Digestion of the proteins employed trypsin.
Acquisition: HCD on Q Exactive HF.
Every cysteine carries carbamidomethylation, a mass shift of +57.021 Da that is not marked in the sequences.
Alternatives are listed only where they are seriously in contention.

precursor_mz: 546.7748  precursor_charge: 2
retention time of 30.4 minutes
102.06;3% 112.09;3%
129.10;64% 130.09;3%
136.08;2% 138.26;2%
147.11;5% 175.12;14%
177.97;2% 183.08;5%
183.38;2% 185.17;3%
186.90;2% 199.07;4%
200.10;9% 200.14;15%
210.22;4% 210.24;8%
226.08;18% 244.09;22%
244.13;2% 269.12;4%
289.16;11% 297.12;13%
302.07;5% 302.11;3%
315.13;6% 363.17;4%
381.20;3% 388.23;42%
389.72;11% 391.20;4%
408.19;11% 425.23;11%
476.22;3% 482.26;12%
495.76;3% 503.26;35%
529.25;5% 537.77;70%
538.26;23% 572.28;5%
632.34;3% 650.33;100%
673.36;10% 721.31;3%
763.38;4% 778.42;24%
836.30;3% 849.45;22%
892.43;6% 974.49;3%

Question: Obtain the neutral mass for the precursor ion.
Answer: The m/z less the proton mass (1.00728), all multiplied by 2, is 1091.535 Da.

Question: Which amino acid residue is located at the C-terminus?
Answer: Residue: arginine (R).

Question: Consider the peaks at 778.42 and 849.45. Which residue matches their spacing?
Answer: A difference of 71.03 is observed; it matches alanine (A), residue mass 71.04.

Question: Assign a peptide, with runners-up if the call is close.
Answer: ENAKFDVNR [99%]

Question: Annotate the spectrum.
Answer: 102.06: a1, 112.09: R-17 immonium, 175.12: y1, 200.14: int(AK), 226.08: b2-18, 244.09: b2, 289.16: y2, 297.12: b3-18, 315.13: b3, 381.20: y6-17^2, 388.23: y3, 389.72: y6^2, 391.20: int(KFD), 425.23: y7^2, 482.26: y8^2, 503.26: y4, 537.77: parent-18^2, 538.26: parent-17^2, 572.28: b5-18, 650.33: y5, 778.42: y6, 849.45: y7

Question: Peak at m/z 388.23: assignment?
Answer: It is y3 at m/z 388.23: the last 3 residues (VNR), charge 1+.